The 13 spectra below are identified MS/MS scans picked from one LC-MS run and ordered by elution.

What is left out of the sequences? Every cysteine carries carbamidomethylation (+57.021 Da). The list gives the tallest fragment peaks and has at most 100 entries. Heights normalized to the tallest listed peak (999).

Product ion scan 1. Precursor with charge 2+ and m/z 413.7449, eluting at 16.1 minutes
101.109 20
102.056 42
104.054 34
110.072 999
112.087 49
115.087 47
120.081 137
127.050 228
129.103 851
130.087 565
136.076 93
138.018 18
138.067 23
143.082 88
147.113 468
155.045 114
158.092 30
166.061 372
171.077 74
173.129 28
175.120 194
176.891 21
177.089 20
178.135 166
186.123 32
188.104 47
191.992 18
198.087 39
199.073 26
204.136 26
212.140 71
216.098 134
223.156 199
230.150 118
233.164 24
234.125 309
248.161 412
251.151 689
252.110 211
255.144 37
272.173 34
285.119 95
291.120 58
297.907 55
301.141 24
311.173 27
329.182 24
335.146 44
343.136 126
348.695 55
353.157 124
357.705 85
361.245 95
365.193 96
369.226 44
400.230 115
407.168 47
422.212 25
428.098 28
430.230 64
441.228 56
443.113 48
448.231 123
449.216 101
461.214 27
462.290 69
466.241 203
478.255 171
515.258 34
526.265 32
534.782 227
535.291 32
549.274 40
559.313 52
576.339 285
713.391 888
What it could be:
* LHNTLTK (confidence 0.99)
Calculated monoisotopic mass: 825.4709 Da | Precursor error: +5.3 ppm | Backbone bonds with an ion: 6 of 6 | Protein match: Uncharacterized protein (HMPREF9195_01223, A0AA87NUK7) | Observed mass: 825.475 Da | Residues the ladder does not order: none
Matched peaks: {"110.072": "immonium H", "713.391": "y6", "129.103": "y1-H2O", "251.151": "b2", "130.087": "y1-NH3", "147.113": "y1", "248.161": "y2", "576.339": "y5", "252.110": "int(HN)", "466.241": "b4", "223.156": "a2", "216.098": "int(NT)", "353.157": "int(HNT)", "448.231": "b4-H2O", "230.150": "y2-H2O", "449.216": "b4-NH3", "365.193": "b3", "361.245": "y3", "462.290": "y4", "430.230": "int(NTLT)", "559.313": "y5-NH3", "188.104": "int(NT-CO)", "335.146": "int(HNT-H2O)", "198.087": "int(NT-H2O)", "311.173": "int(NTL-H2O)", "329.182": "int(NTL)", "101.109": "immonium K"}

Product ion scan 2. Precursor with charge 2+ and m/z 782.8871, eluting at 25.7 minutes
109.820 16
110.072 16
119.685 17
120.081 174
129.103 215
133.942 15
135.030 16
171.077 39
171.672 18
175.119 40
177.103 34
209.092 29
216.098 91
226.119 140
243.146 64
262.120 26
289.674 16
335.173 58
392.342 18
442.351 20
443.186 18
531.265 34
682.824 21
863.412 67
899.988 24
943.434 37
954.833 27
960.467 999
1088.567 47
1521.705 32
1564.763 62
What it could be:
* TGGFNKPGFQGGQNR (confidence 0.90)
Calculated monoisotopic mass: 1563.7542 Da | Precursor error: +3.5 ppm | Backbone bonds with an ion: 6 of 14 | Protein match: Translation initiation factor IF-2 (infB, A0AA87TFZ0) | Observed mass: 1563.760 Da | Residues the ladder does not order: T1-G3, F4-N5, G8-Q10, G11-N14
Matched peaks: {"960.467": "y9", "120.081": "immonium F", "216.098": "b3", "863.412": "y8", "243.146": "int(NK)", "1564.763": "p", "1088.567": "y10", "175.119": "y1", "943.434": "y9-NH3", "531.265": "y5", "262.120": "int(FN)"}

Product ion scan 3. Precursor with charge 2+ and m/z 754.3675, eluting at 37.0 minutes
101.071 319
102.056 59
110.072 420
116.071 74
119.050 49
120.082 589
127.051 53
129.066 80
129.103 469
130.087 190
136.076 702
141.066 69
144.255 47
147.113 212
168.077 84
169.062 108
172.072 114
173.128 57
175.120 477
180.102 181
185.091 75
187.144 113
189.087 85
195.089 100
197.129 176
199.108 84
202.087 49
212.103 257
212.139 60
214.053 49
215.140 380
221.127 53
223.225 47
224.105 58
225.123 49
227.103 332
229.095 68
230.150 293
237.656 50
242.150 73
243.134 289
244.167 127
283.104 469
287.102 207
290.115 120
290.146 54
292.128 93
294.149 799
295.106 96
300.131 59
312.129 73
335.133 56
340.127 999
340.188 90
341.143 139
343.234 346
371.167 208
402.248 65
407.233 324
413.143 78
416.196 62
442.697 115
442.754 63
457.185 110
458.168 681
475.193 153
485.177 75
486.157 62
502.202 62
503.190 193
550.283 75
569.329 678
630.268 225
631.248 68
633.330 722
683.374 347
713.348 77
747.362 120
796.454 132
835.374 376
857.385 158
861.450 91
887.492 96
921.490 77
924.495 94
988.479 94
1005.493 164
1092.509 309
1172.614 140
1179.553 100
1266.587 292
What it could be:
* QGNGYQINPEIM(ox)K (confidence 0.99)
Calculated monoisotopic mass: 1506.7137 Da | Precursor error: +4.5 ppm | Backbone bonds with an ion: 5 of 12 | Protein match: protein-glutamate O-methyltransferase (HMPREF9195_01479, A0AA87NST8) | Observed mass: 1506.720 Da | Residues the ladder does not order: Q1-N3, G4-N8, P9-E10
Matched peaks: {"340.127": "b4-NH3", "294.149": "y2", "633.330": "y5", "136.076": "immonium Y", "569.329": "y5-CH4SO", "283.104": "b3-NH3", "129.103": "y1-H2O", "683.374": "y6-CH4SO", "343.234": "y3-CH4SO", "407.233": "y3", "101.071": "a1", "230.150": "y2-CH4SO", "630.268": "b6-H2O", "147.113": "y1", "503.190": "b5-NH3", "130.087": "y1-NH3", "857.385": "b8-H2O", "796.454": "y7-CH4SO", "169.062": "b2-NH3", "340.188": "int(PEI)", "168.077": "b2-H2O", "229.095": "int(GNG)", "631.248": "b6-NH3", "502.202": "b5-H2O", "102.056": "immonium E", "300.131": "b3", "335.133": "int(NGY)"}

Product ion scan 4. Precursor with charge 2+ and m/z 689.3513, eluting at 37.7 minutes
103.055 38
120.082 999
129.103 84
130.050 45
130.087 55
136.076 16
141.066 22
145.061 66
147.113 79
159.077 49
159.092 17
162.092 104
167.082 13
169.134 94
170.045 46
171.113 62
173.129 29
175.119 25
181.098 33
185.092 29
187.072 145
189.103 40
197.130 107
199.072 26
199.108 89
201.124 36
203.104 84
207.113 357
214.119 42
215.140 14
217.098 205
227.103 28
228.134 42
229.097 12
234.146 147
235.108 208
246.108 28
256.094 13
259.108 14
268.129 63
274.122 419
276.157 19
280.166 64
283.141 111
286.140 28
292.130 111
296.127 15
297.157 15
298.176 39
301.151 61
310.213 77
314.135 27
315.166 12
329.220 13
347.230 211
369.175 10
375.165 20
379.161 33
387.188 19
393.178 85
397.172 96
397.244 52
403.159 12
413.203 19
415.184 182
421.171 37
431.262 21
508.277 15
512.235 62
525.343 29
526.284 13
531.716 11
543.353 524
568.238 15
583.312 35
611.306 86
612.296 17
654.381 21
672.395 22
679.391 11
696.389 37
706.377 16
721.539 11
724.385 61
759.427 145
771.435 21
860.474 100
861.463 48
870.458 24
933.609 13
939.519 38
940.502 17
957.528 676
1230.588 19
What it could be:
* FSGEPTSEPVLSK (confidence 0.99)
Calculated monoisotopic mass: 1376.6824 Da | Precursor error: +4.1 ppm | Backbone bonds with an ion: 10 of 12 | Protein match: ABC transporter domain-containing protein (HMPREF9195_00534, A0AA87NTI2) | Observed mass: 1376.688 Da | Residues the ladder does not order: F1-S2, P9-V10
Matched peaks: {"120.082": "immonium F", "957.528": "y9", "543.353": "y5", "274.122": "b3-H2O", "207.113": "a2", "347.230": "y3", "235.108": "b2", "217.098": "b2-H2O", "415.184": "int(EPTS)", "234.146": "y2", "187.072": "int(GE)", "759.427": "y7", "292.130": "b3", "197.130": "int(PV)", "860.474": "y8", "169.134": "int(PV-CO)", "199.108": "int(PT)", "611.306": "int(PTSEPV)", "393.178": "a4", "129.103": "y1-H2O", "147.113": "y1", "310.213": "int(PVL)", "145.061": "int(SG)", "268.129": "int(PTS-H2O)", "512.235": "int(PTSEP)", "171.113": "int(PT-CO)", "130.087": "y1-NH3", "397.244": "int(PVLS)", "159.077": "int(GE-CO)", "939.519": "y9-H2O", "421.171": "b4", "201.124": "int(LS)", "181.098": "int(PT-H2O)", "173.129": "int(LS-CO)", "525.343": "y5-H2O", "227.103": "int(EP)", "286.140": "int(PTS)", "314.135": "int(SEP)", "672.395": "y6", "654.381": "y6-H2O", "413.203": "int(SEPV)", "940.502": "y9-NH3", "296.127": "int(SEP-H2O)", "329.220": "y3-H2O", "403.159": "b4-H2O"}

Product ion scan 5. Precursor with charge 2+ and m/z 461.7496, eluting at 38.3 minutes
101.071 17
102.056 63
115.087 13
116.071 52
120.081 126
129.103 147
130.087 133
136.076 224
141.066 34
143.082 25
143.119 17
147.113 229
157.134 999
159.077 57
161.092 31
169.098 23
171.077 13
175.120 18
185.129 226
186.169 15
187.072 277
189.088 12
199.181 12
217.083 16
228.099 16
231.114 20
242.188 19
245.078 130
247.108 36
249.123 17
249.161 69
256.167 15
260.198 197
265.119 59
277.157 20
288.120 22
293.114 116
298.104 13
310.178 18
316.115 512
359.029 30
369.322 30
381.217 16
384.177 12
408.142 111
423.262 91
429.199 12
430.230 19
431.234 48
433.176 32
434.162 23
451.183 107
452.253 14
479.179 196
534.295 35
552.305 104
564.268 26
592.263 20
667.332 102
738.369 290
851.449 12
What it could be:
* ALADEYIK (confidence 0.99)
Calculated monoisotopic mass: 921.4807 Da | Precursor error: +4.2 ppm | Backbone bonds with an ion: 7 of 7 | Protein match: ABC transporter domain-containing protein (HMPREF9195_00035, A0AA87NUV6) | Observed mass: 921.485 Da | Residues the ladder does not order: none
Matched peaks: {"157.134": "a2", "316.115": "int(ADE)", "738.369": "y6", "187.072": "int(AD)", "147.113": "y1", "185.129": "b2", "136.076": "immonium Y", "260.198": "y2", "479.179": "int(ADEY)", "129.103": "y1-H2O", "130.087": "y1-NH3", "245.078": "int(DE)", "293.114": "int(EY)", "408.142": "int(DEY)", "552.305": "y4", "667.332": "y5", "423.262": "y3", "249.161": "int(YI-CO)", "102.056": "immonium E", "265.119": "int(EY-CO)", "159.077": "int(AD-CO)", "534.295": "y4-H2O", "277.157": "int(YI)", "242.188": "y2-H2O", "217.083": "int(DE-CO)", "256.167": "b3", "298.104": "int(ADE-H2O)", "429.199": "int(LADE)", "851.449": "y7"}

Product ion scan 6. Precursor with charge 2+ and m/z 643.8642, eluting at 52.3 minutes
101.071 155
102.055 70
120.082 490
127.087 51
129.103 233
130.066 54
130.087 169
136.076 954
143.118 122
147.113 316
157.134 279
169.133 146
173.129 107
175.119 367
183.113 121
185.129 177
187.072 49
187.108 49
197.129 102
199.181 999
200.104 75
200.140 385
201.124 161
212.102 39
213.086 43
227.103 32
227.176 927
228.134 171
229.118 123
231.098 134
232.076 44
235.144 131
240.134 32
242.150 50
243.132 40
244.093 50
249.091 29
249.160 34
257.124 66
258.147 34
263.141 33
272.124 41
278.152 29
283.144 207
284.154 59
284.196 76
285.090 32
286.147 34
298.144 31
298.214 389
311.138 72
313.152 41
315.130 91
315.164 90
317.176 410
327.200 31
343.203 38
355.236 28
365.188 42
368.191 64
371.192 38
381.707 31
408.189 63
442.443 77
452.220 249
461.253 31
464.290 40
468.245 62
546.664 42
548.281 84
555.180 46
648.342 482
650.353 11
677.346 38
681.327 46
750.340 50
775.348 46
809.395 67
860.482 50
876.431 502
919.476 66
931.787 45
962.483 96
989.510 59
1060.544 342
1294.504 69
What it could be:
* ILALGGNPVSSMK (confidence 0.99)
Calculated monoisotopic mass: 1285.7064 Da | Precursor error: +5.8 ppm | Backbone bonds with an ion: 8 of 12 | Protein match: Ferritin/DPS domain-containing protein (HMPREF9195_00594, A0AA87NTL7) | Observed mass: 1285.714 Da | Residues the ladder does not order: G5-N7, P8-V9
Matched peaks: {"199.181": "a2", "227.176": "b2", "876.431": "y9", "648.342": "y6", "298.214": "b3", "1060.544": "y11", "147.113": "y1", "452.220": "y4", "129.103": "y1-H2O", "228.134": "int(LGG)", "130.087": "y1-NH3", "989.510": "y10", "242.150": "int(ALG)", "365.188": "y3", "371.192": "int(PVSS)", "278.152": "y2", "355.236": "int(LALG)"}

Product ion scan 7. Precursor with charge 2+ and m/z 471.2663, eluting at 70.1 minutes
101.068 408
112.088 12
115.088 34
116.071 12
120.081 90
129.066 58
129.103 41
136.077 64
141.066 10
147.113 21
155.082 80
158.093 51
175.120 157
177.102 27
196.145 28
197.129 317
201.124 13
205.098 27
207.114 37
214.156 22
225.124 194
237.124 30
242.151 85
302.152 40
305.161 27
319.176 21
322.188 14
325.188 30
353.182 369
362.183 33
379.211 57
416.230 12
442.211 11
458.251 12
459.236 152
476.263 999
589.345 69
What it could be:
* (pyro)-QLQIPGFR (confidence 0.99)
Calculated monoisotopic mass: 940.5131 Da | Precursor error: +5.3 ppm | Backbone bonds with an ion: 6 of 7 | Protein match: Trigger factor (tig, A0AA87TGH7) | Observed mass: 940.518 Da | Residues the ladder does not order: Q1-L2
Matched peaks: {"476.263": "y4", "353.182": "b3", "197.129": "a2", "225.124": "b2", "175.120": "y1", "459.236": "y4-NH3", "120.081": "immonium F", "242.151": "int(LQ)", "155.082": "int(PG)", "589.345": "y5", "379.211": "y3", "158.093": "y1-NH3", "302.152": "int(PGF)", "207.114": "b2-H2O", "362.183": "y3-NH3", "325.188": "a3", "305.161": "y2-NH3", "205.098": "int(GF)", "177.102": "int(GF-CO)", "214.156": "int(LQ-CO)", "322.188": "y2", "112.088": "immonium R-NH3", "458.251": "y4-H2O"}

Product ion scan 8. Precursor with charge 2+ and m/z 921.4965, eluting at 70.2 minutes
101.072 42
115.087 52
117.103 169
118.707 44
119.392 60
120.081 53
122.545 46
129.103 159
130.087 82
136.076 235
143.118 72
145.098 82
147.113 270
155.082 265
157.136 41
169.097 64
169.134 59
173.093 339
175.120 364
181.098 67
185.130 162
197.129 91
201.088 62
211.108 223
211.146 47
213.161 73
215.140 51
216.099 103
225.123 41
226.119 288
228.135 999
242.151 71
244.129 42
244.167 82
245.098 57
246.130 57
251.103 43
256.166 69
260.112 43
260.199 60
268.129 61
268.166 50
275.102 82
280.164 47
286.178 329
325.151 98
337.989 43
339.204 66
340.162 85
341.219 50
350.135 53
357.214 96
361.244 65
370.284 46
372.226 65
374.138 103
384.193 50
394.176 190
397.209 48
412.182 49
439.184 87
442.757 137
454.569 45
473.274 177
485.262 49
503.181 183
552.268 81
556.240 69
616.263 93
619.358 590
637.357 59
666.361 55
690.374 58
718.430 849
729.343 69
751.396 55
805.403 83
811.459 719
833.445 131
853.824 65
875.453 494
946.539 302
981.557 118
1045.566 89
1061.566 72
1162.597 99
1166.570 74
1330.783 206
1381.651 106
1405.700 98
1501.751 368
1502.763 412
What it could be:
* VQLPGANTDLDVPAYIR (confidence 0.99)
Calculated monoisotopic mass: 1840.9683 Da | Precursor error: +5.5 ppm | Backbone bonds with an ion: 9 of 16 | Protein match: Cell division protein FtsZ (ftsZ, A0AA87NPE4) | Observed mass: 1840.978 Da | Residues the ladder does not order: V1-Q2, P4-N7, P13-I16
Matched peaks: {"228.135": "b2", "718.430": "y6", "619.358": "y5", "1502.763": "y14 isotope", "1501.751": "y14", "175.120": "y1", "946.539": "y8", "226.119": "int(PGA)", "136.076": "immonium Y", "211.108": "b2-NH3", "833.445": "y7", "1162.597": "y10", "340.162": "int(PGAN)", "1061.566": "y9", "556.240": "int(PGANTD)", "339.204": "int(QLP)", "751.396": "y14 2+", "341.219": "b3", "268.166": "int(LPG)", "101.072": "immonium Q"}

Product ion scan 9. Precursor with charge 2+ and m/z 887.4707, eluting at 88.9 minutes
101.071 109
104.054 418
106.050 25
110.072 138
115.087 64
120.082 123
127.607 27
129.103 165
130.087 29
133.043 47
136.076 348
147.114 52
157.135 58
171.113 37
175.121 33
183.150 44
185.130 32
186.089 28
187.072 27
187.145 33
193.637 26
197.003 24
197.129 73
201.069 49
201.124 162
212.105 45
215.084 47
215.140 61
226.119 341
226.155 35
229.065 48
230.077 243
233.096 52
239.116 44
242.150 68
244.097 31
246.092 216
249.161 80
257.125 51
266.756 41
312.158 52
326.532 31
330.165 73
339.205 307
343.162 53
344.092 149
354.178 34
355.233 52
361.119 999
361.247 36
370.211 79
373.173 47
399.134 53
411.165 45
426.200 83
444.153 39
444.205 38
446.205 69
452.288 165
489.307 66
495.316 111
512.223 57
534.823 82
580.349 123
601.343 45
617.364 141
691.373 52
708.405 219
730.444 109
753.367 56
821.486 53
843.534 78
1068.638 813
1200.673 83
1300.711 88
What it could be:
* MNDITMPQLLQQITK (confidence 0.99)
Calculated monoisotopic mass: 1772.9165 Da | Precursor error: +5.8 ppm | Backbone bonds with an ion: 10 of 14 | Protein match: AMP-dependent synthetase/ligase domain-containing protein (HMPREF9195_01413, A0AA87NQJ2) | Observed mass: 1772.927 Da | Residues the ladder does not order: M1-N2, T5-M6, P7-Q8, I13-T14
Matched peaks: {"361.119": "b3", "1068.638": "y9", "104.054": "immonium M", "226.119": "int(PQ)", "339.205": "int(PQL)", "230.077": "int(ND)", "708.405": "int(PQLLQQ)", "246.092": "b2", "129.103": "y1-H2O", "452.288": "int(PQLL)", "344.092": "b3-NH3", "617.364": "y5", "580.349": "int(PQLLQ)", "101.071": "immonium Q", "730.444": "y6", "1300.711": "y11", "534.823": "y9 2+", "370.211": "int(LQQ)", "843.534": "y7", "197.129": "int(IT-H2O)", "330.165": "int(DIT)", "242.150": "int(QL)", "489.307": "y4", "215.140": "int(IT)", "343.162": "int(NDI)", "147.114": "y1", "233.096": "int(TM)", "312.158": "int(DIT-H2O)", "355.233": "int(QLL)", "257.125": "int(QQ)", "229.065": "b2-NH3", "215.084": "int(TM-H2O)", "361.247": "y3", "187.145": "int(IT-CO)", "130.087": "y1-NH3"}

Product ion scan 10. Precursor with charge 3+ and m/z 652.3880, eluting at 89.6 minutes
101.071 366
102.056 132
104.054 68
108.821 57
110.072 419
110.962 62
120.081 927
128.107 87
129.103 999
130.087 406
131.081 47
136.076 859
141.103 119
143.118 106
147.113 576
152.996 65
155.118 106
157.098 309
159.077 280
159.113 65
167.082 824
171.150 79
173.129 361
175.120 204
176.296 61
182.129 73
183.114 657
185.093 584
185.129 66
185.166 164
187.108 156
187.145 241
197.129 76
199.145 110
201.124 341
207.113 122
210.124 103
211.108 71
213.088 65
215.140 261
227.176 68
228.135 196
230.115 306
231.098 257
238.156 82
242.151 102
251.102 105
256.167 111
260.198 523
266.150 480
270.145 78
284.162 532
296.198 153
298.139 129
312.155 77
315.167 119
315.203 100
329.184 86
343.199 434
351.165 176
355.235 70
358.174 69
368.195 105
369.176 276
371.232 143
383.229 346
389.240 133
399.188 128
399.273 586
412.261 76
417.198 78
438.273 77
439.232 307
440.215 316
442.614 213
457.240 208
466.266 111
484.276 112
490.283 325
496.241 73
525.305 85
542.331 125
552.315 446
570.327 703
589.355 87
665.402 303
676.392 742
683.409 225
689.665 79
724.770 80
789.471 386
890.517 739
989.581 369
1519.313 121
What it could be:
* QVSAAILPSVVTLSVTEIK (confidence 0.99)
Calculated monoisotopic mass: 1954.1350 Da | Precursor error: +3.6 ppm | Backbone bonds with an ion: 14 of 18 | Protein match: Peptidase Do (HMPREF9195_00535, A0AA87NSB3) | Observed mass: 1954.142 Da | Residues the ladder does not order: Q1-V2, P8-V10
Matched peaks: {"129.103": "y1-H2O", "676.392": "y6", "890.517": "y8", "570.327": "b6", "147.113": "y1", "284.162": "int(PSV)", "260.198": "y2", "266.150": "int(PSV-H2O)", "552.315": "b6-H2O", "343.199": "int(SAAI)", "130.087": "y1-NH3", "789.471": "y7", "989.581": "y9", "101.071": "a1", "383.229": "int(PSVV)", "490.283": "y4", "440.215": "b5-NH3", "439.232": "b5-H2O", "230.115": "int(SAA)", "665.402": "b7-H2O", "369.176": "b4-NH3", "683.409": "b7", "457.240": "b5", "228.135": "b2", "371.232": "y3-H2O", "389.240": "y3", "102.056": "immonium E", "298.139": "b3-NH3", "542.331": "a6", "315.167": "b3", "484.276": "int(PSVVT)", "256.167": "int(AAI)", "368.195": "b4-H2O", "210.124": "b2-H2O", "589.355": "y5", "329.184": "int(VSAA)", "417.198": "int(SVTE)", "211.108": "b2-NH3"}

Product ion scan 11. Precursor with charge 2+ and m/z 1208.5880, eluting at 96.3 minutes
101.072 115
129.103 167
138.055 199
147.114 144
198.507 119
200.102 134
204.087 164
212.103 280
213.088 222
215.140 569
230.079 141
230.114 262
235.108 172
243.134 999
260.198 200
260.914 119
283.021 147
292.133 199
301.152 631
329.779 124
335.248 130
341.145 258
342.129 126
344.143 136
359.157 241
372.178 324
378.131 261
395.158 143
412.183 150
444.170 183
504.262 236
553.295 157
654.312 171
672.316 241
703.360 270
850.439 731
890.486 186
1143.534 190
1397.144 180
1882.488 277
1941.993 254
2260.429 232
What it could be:
* LEETQAILDDFYQFAQDEIK (confidence 0.90)
Calculated monoisotopic mass: 2415.1482 Da | Precursor error: +5.5 ppm | Backbone bonds with an ion: 8 of 19 | Protein match: Hydrophobe/amphiphile efflux-1 (HAE1) family RND transporter (HMPREF9195_01095, A0AA87TGQ8) | Observed mass: 2415.161 Da | Residues the ladder does not order: L1-E2, T4-A6, I7-Q13, A15-Q16, D17-E18
Matched peaks: {"243.134": "b2", "850.439": "y7", "301.152": "int(TQA)", "215.140": "a2", "372.178": "b3", "212.103": "int(TQ-H2O)", "703.360": "y6", "230.114": "int(TQ)", "378.131": "int(DDF)", "341.145": "int(ETQ-H2O)", "359.157": "int(ETQ)", "672.316": "b6", "504.262": "y4", "260.198": "y2", "1143.534": "y19-NH3 2+", "444.170": "int(AQDE)", "654.312": "b6-H2O", "129.103": "y1-H2O", "147.114": "y1", "344.143": "int(LDD)", "200.102": "int(QA)", "101.072": "immonium Q"}

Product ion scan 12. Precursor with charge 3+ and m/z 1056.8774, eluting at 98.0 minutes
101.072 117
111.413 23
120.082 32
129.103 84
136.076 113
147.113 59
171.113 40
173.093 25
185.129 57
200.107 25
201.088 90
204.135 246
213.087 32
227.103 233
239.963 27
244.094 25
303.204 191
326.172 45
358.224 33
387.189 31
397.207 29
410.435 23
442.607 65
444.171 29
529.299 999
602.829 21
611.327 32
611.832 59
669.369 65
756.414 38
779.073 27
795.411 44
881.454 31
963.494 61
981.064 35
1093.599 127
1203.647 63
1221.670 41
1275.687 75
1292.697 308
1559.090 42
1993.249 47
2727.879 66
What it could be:
* QGDVIRPDVLQAIDSLAEYAEENIPEVGK (confidence 0.90)
Calculated monoisotopic mass: 3167.5986 Da | Precursor error: +3.7 ppm | Backbone bonds with an ion: 10 of 28 | Protein match: SSD domain-containing protein (HMPREF9195_00401, A0AA87NNA2) | Observed mass: 3167.610 Da | Residues the ladder does not order: Q1-R6, P7-D8, V9-L10, I13-E22, N23-I24, P25-E26
Matched peaks: {"529.299": "y5", "1292.697": "b12", "204.135": "y2", "227.103": "int(PE)", "303.204": "y3", "1093.599": "b10", "101.072": "a1", "136.076": "immonium Y", "201.088": "int(AE)", "129.103": "y1-H2O", "1275.687": "b12-NH3", "669.369": "b6", "1203.647": "b11-H2O", "963.494": "b9-NH3", "147.113": "y1", "185.129": "int(AI)", "326.172": "int(PEV)", "795.411": "b15-H2O 2+", "1221.670": "b11", "756.414": "y7", "611.327": "b11 2+", "213.087": "int(PD)", "387.189": "int(AIDS)", "881.454": "b8", "444.171": "int(AEEN)", "173.093": "int(AE-CO)", "244.094": "int(EN)", "602.829": "b11-NH3 2+"}

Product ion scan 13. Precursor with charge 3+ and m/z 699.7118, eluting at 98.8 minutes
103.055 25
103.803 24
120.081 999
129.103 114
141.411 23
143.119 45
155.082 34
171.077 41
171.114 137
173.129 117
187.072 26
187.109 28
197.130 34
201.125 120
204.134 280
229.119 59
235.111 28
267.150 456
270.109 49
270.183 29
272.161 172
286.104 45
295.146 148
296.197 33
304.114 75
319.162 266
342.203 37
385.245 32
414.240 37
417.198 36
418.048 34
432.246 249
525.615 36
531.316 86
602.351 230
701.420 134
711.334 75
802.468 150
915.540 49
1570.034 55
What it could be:
* FFSTDLLDATALTVAVLDGK (confidence 0.99)
Calculated monoisotopic mass: 2096.1041 Da | Precursor error: +4.5 ppm | Backbone bonds with an ion: 9 of 19 | Protein match: P-type Zn(2+) transporter (HMPREF9195_00295, A0AA87NNL1) | Observed mass: 2096.114 Da | Residues the ladder does not order: S3-L6, L7-L12, G19-K20
Matched peaks: {"120.081": "immonium F", "267.150": "a2", "204.134": "y2", "319.162": "y3", "432.246": "y4", "602.351": "y6", "272.161": "int(TVA)", "802.468": "y8", "295.146": "b2", "171.114": "int(VA)", "701.420": "y7", "201.125": "int(TV)", "173.129": "int(TV-CO)", "129.103": "y1-H2O", "531.316": "y5", "304.114": "int(STD)", "711.334": "b6", "229.119": "int(DL)", "286.104": "int(STD-H2O)", "143.119": "int(VA-CO)", "342.203": "int(DLL)", "414.240": "y4-H2O", "417.198": "int(STDL)", "385.245": "int(ALTV)", "270.183": "int(VAV)", "187.109": "y2-NH3", "187.072": "int(DA)"}

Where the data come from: Experimental condition: organism: Treponema sp. T19; material: cell pellet. Digestion enzyme: trypsin. Data acquired on Q Exactive.